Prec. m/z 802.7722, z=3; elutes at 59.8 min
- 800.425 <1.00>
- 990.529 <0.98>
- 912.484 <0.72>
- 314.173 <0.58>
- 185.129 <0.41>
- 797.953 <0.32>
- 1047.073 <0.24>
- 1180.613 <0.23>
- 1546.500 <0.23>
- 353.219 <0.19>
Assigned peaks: [(800.425, "y7"), (797.953, "y14²⁺"), (912.484, "y16²⁺"), (990.529, "y18²⁺"), (1047.073, "y19²⁺"), (185.129, "b2"), (314.173, "b3")]
Match: ALEIGVNDILSRPIDPQELSAR [90%]
Modified residues: none
Molecular formula: C104H176N30O35
Theoretical neutral mass: 2405.2914 Da
Error: +1.4 ppm
Cleavages seen: 6 of 21
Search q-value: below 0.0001
Protein match: Response regulator PleD (pleD, B8GZM2)
Species: Caulobacter vibrioides
Residues whose order the peaks leave open: A1-L2, G5-V6, N7-D8, I9-D15, P16-R22

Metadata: Sample organism: Caulobacter vibrioides. Conditions of this sample: strain: NA1000 derivative; material: cells; extract: anti-FLAG co-immunoprecipitation after formaldehyde crosslinking. Proteins were proteolysed with trypsin. Instrument: Q Exactive Plus (fragmentation by HCD).